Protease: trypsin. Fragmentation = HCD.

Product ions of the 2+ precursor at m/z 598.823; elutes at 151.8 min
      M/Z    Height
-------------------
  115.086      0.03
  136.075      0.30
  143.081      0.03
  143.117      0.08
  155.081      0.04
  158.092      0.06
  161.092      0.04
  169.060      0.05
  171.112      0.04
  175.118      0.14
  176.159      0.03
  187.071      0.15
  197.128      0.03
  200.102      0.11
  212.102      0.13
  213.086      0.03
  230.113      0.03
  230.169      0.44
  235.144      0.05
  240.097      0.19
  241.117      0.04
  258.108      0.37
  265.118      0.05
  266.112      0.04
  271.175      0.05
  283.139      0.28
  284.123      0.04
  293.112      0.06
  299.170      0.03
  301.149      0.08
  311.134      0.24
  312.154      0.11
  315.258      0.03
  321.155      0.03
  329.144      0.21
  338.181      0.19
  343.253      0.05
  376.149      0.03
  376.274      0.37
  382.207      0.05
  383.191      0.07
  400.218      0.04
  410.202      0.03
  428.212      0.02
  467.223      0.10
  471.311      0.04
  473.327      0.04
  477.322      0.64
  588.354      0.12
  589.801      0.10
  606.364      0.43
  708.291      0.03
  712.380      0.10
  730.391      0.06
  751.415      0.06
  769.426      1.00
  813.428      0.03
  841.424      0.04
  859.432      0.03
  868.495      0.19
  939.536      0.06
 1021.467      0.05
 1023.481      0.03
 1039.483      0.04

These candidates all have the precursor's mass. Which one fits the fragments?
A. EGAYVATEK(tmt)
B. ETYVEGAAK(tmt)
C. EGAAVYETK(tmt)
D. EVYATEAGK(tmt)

Option C. Tally of matched b and y ions: 5 for A, 1 for B, 10 for C and 1 for D.

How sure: very strong, 99%
Fragment matches:
ion	m/z
internal-AA-CO	115.09
imm. Y	136.08
internal-AA	143.08
internal-AV-CO	143.12
b2-H2O	169.06
internal-AV	171.11
b2	187.07
internal-GAA	200.10
a3	230.11
whole tag	230.17
b3-H2O	240.10
b3	258.11
internal-YE-CO	265.12
internal-YE	293.11
internal-GAAV	299.17
a4	301.15
b4-H2O	311.13
b4	329.14
y1	376.27
a5	400.22
b5-H2O	410.20
b5	428.21
y2	477.32
y3-H2O	588.35
y3	606.36
y4-H2O	751.42
y4	769.43
y5	868.50
y6	939.54